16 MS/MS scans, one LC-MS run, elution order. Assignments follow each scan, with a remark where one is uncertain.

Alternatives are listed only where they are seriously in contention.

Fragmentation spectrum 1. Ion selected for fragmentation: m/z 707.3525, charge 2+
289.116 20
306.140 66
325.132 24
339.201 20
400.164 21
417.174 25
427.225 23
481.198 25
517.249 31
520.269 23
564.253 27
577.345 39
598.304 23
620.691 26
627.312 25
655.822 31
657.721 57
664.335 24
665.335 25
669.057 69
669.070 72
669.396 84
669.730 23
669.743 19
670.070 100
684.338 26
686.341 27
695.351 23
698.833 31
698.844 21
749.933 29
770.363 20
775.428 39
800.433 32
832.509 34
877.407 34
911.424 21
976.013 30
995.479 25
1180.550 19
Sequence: SGGSQVKSYGQTKS
Est. probability: 90%
Cleavages seen: 5 of 13; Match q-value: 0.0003; Precursor neutral mass: 1412.690 Da
Fragment matches: b4 = 289.116; b5 = 417.174; y5 = 520.269; y11-NH3²⁺ = 598.304; b7-NH3 = 627.312; p-NH3²⁺ = 698.844; y7 = 770.363; b9-NH3 = 877.407; b12 = 1180.550

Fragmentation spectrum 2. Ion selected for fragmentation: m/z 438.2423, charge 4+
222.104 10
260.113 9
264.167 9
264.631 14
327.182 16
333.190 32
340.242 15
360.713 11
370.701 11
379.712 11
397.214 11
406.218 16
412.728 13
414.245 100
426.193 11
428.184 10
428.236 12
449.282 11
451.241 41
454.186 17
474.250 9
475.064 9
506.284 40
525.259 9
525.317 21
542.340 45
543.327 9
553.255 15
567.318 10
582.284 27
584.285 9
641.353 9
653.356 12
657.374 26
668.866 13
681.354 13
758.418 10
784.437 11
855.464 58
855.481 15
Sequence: TIKGAGHMVPTDKPRAA
Est. probability: 90%
Cleavages seen: 6 of 16; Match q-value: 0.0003; Precursor neutral mass: 1748.940 Da
Fragment matches: b7²⁺ = 333.190; y7-H2O²⁺ = 370.701; y7²⁺ = 379.712; y4-NH3 = 397.214; y4 = 414.245; y8²⁺ = 428.236; y5-NH3 = 525.317; y5 = 542.340; y6 = 657.374; b13²⁺ = 668.866; y7 = 758.418; y8 = 855.464

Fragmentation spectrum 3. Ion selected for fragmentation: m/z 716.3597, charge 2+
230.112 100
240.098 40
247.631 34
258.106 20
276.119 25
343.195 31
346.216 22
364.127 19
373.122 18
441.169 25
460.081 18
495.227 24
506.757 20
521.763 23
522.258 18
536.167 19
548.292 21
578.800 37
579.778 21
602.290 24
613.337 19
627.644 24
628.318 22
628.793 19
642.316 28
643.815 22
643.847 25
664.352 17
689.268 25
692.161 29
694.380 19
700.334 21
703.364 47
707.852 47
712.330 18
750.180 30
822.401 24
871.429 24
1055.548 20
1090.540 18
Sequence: TQLSNNAKEAVEQ
Est. probability: 90%
Cleavages seen: 4 of 12; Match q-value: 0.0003; Precursor neutral mass: 1430.705 Da
Fragment matches: b2 = 230.112; y2-H2O = 258.106; y2 = 276.119; b3 = 343.195; b11²⁺ = 578.800; y6 = 703.364; p-NH3²⁺ = 707.852; b7-NH3 = 712.330; y8-NH3 = 871.429

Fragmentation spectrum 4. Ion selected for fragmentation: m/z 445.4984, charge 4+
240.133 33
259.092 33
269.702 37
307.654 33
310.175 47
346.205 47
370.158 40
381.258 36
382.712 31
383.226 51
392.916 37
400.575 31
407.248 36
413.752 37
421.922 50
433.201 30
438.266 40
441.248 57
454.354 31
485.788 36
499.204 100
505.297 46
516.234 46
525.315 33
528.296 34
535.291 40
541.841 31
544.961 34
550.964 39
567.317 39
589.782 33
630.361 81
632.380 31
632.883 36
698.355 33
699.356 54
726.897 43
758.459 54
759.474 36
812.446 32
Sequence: KEEEPVKKIMEKKY
Est. probability: 90%
Cleavages seen: 6 of 13; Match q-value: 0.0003; Precursor neutral mass: 1777.964 Da
Fragment matches: b2-H2O = 240.133; y2 = 310.175; b3-NH3 = 370.158; y10³⁺ = 421.922; y3 = 438.266; p-NH3⁴⁺ = 441.248; b4-NH3 = 499.204; b4 = 516.234; y8-H2O²⁺ = 525.315; y13³⁺ = 550.964; y4 = 567.317; y10²⁺ = 632.380; y10²⁺ M+1 = 632.883; y5 = 698.355; b12-NH3²⁺ = 726.897

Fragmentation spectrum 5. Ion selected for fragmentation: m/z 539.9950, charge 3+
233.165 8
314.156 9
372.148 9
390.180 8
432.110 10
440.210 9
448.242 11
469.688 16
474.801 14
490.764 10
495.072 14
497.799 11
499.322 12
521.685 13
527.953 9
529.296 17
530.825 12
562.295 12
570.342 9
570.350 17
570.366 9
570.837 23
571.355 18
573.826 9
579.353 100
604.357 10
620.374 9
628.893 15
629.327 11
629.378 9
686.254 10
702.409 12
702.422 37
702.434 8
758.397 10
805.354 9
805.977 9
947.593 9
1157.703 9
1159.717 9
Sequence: TIFVPNTGKKSGKLK
Est. probability: 90%
Cleavages seen: 4 of 14; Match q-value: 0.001; Precursor neutral mass: 1616.963 Da
Fragment matches: y10²⁺ = 530.825; y11-H2O²⁺ = 570.350; y11-NH3²⁺ = 570.837; y11²⁺ = 579.353; y12-NH3²⁺ = 620.374; y12²⁺ = 628.893; y13²⁺ = 702.422; y11 = 1157.703

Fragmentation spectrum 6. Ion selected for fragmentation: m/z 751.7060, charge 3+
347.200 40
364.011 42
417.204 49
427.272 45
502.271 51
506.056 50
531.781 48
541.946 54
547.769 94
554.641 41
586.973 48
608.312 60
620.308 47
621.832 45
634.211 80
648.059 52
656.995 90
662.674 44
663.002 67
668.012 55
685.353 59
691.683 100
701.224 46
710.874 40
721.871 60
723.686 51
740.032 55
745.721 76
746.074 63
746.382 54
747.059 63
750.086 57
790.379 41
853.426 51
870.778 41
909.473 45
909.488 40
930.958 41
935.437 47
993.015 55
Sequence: SYGQLKSGGSQVKSYGQTKSY
Est. probability: 60%
Precursor neutral mass: 2252.096 Da
Fragment matches: y5-H2O = 608.312; p-H2O³⁺ = 745.721; b7-H2O = 746.382; y17²⁺ = 909.473; b19²⁺ = 993.015

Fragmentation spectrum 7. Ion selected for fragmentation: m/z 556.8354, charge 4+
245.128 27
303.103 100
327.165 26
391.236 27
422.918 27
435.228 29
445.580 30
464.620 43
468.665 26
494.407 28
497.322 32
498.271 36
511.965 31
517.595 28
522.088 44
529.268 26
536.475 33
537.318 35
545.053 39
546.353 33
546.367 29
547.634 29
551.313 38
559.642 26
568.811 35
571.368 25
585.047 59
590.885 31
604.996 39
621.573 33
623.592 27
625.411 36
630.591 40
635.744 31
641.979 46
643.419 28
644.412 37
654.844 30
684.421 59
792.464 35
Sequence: [Acetyl]-MEAVPEKKKKVATVPGTLKK
Est. probability: 90%
Cleavages seen: 5 of 19; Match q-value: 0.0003; Precursor neutral mass: 2223.312 Da
Fragment matches: b2 = 303.103; y5 = 546.367; y11²⁺ = 571.368; y6-H2O = 625.411; y6 = 643.419; y19³⁺ = 684.421

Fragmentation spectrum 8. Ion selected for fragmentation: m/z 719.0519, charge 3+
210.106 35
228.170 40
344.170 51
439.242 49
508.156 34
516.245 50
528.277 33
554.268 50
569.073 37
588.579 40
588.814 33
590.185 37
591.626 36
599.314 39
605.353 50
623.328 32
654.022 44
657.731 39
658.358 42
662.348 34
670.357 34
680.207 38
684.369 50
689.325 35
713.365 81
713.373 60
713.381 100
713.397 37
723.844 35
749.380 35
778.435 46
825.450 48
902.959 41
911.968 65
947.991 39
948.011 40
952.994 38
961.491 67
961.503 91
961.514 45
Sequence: SSVSQIKSYGQLKSGGSQVKS
Est. probability: 90%
Cleavages seen: 6 of 20; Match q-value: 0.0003; Precursor neutral mass: 2154.134 Da
Fragment matches: y9²⁺ = 439.242; y7 = 662.348; y14²⁺ = 713.373; b7-NH3 = 713.381; y8 = 749.380; y16-NH3²⁺ = 825.450; b18-H2O²⁺ = 902.959; b18²⁺ = 911.968; b19-NH3²⁺ = 952.994; b19²⁺ = 961.503

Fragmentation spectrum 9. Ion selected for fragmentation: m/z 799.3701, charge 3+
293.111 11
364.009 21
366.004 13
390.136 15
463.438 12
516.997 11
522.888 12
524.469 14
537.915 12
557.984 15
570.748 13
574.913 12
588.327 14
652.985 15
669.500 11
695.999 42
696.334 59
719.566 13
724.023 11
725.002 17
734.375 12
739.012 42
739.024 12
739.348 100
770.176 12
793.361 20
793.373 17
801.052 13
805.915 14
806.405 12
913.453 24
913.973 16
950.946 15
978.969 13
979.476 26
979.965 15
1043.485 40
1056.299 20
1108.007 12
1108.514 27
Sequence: PSSSHMGIKIRAGGSGSGSAMEEY
Est. probability: 90%
Cleavages seen: 6 of 23; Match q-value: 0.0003; Precursor neutral mass: 2395.088 Da
Fragment matches: y2-H2O = 293.111; p-H2O³⁺ = 793.373; b17²⁺ = 805.915; b20²⁺ = 913.453; y19²⁺ = 950.946; b21²⁺ = 978.969; b21²⁺ M+1 = 979.476; b22²⁺ = 1043.485; b23²⁺ = 1108.007; b23²⁺ M+1 = 1108.514

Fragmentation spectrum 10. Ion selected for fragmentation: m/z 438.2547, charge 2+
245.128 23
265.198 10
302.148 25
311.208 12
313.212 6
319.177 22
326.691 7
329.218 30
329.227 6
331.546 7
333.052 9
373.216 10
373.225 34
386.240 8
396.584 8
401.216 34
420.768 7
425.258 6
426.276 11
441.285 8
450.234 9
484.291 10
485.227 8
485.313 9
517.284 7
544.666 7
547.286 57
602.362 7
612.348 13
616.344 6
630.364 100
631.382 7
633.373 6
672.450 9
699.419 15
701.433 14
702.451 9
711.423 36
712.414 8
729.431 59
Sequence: KSLPFGVQ
Est. probability: 98%
Cleavages seen: 4 of 7; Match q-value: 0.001; Precursor neutral mass: 874.495 Da
Fragment matches: PF internal = 245.128; PFG internal = 302.148; b3-H2O = 311.208; b3 = 329.218; PFGV internal = 401.216; b4 = 426.276; y4 = 450.234; y5 = 547.286; b6-H2O = 612.348; b6 = 630.364; a7 = 701.433; b7-H2O = 711.423; b7-NH3 = 712.414; b7 = 729.431

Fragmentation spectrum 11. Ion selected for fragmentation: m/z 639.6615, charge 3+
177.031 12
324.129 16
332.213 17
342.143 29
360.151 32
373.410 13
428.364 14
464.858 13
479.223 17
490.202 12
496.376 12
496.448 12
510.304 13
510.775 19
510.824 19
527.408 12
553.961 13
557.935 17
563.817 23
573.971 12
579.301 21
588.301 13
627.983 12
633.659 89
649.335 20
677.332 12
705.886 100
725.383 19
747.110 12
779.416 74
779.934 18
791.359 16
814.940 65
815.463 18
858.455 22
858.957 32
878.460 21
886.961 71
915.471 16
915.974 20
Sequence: SGGSAFGQVKSSVSQIKSY
Est. probability: 90%
Cleavages seen: 8 of 18; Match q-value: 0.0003; Precursor neutral mass: 1915.963 Da
Fragment matches: b5-H2O = 342.143; b5 = 360.151; y10²⁺ = 563.817; p-H2O³⁺ = 633.659; y13²⁺ = 705.886; y6 = 725.383; y14²⁺ = 779.416; b9 = 791.359; y15²⁺ = 814.940; y16²⁺ = 858.455; y16²⁺ M+1 = 858.957; y17-NH3²⁺ = 878.460; y17²⁺ = 886.961; y18²⁺ = 915.471; y18²⁺ M+1 = 915.974

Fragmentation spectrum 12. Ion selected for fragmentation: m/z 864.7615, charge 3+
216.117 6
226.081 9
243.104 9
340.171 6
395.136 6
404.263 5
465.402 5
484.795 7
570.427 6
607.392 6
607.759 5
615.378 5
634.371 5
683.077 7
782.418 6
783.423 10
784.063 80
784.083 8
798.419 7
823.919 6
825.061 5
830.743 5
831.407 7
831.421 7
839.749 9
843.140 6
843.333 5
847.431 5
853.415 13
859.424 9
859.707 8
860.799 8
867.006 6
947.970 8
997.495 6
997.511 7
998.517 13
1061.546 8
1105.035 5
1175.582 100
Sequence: NQPMQVMAEPSNEPAPALFHKKQ
Est. probability: 90%
Cleavages seen: 6 of 22; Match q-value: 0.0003; Precursor neutral mass: 2591.263 Da
Fragment matches: b2-NH3 = 226.081; y8²⁺ = 484.795; y14²⁺ = 782.418; y21³⁺ = 784.063; y17²⁺ = 947.970; y18²⁺ = 997.511; y19²⁺ = 1061.546; y21²⁺ = 1175.582

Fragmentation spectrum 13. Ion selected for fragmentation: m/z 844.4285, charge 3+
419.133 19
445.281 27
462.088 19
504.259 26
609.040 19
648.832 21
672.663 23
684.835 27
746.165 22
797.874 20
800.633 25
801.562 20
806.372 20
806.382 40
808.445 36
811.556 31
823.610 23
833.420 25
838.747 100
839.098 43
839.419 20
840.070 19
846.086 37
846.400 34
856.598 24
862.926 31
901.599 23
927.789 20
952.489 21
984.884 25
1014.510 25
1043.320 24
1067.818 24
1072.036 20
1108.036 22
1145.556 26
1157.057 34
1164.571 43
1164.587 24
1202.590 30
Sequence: KNFNPGNYFTKGGADLYQAQLKG
Est. probability: 90%
Cleavages seen: 7 of 22; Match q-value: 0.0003; Precursor neutral mass: 2530.264 Da
Fragment matches: y4 = 445.281; b4 = 504.259; b12²⁺ = 684.835; b15-NH3²⁺ = 797.874; b15²⁺ = 806.382; p-NH3³⁺ = 838.747; b16²⁺ = 862.926; y19²⁺ = 1014.510; b20²⁺ = 1108.036; b21²⁺ = 1164.571

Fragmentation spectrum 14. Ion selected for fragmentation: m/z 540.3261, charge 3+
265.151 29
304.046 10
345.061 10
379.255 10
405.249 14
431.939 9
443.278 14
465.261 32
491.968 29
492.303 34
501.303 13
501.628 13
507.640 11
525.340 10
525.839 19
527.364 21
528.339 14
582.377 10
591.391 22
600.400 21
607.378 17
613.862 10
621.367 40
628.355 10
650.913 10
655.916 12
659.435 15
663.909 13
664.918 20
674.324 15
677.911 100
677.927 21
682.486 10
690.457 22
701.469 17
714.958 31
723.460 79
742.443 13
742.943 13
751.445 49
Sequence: [Acetyl]-MEEKLKKAKIIFV
Est. probability: 90%
Cleavages seen: 5 of 12; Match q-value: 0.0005; Precursor neutral mass: 1617.956 Da
Fragment matches: b7²⁺ = 465.261; b10²⁺ = 621.367; b11²⁺ = 677.911; y6 = 690.457; y12²⁺ = 723.460; b12-H2O²⁺ = 742.443; b12-H2O²⁺ M+1 = 742.943; b12²⁺ = 751.445

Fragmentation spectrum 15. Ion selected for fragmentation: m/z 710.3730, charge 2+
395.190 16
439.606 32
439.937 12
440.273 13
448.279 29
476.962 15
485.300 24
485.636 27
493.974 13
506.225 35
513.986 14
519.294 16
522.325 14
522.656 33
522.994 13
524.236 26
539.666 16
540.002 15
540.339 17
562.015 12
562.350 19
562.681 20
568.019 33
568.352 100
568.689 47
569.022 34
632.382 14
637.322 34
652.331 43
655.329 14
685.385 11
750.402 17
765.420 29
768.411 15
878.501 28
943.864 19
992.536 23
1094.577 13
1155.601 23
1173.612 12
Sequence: EPVSELLKNYLD
Est. probability: 99%
Cleavages seen: 6 of 11; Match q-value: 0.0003; Precursor neutral mass: 1418.731 Da
Fragment matches: b4-H2O = 395.190; y4-H2O = 506.225; LKNY internal = 519.294; y4 = 524.236; b6-H2O = 637.322; y5 = 652.331; b6 = 655.329; b7-H2O = 750.402; y6 = 765.420; b7 = 768.411; y7 = 878.501; b9-H2O = 992.536; y9 = 1094.577; b10-H2O = 1155.601; b10 = 1173.612

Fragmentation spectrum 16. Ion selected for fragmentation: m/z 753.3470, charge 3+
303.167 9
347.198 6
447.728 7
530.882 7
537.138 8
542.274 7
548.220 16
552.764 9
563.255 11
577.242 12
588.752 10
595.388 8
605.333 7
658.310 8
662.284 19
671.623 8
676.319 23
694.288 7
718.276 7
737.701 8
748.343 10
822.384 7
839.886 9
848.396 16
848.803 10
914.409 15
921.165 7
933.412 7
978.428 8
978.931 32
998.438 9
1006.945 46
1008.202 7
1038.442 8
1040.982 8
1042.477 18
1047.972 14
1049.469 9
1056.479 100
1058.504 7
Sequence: NNDGRIDFDEFLKMMEGVQ
Est. probability: 90%
Cleavages seen: 8 of 18; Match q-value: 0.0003; Precursor neutral mass: 2257.019 Da
Fragment matches: y3 = 303.167; y5 = 563.255; b10²⁺ = 588.752; b11²⁺ = 662.284; y6 = 694.288; y7 = 822.384; b14-NH3²⁺ = 839.886; b14²⁺ = 848.396; b8-H2O = 914.409; b16²⁺ = 978.428; b17-NH3²⁺ = 998.438; b17²⁺ = 1006.945; b18-NH3²⁺ = 1047.972; b18²⁺ = 1056.479

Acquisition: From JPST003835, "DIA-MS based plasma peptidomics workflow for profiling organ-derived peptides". The sample was obtained from Mus musculus. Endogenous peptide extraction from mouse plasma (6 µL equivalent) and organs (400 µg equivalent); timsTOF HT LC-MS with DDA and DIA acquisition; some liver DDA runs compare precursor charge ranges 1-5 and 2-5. Sample details: material: muscle; extract: endogenous peptide extract. Note that the peptides were measured with no protease digestion. Spectrometer: timsTOF HT.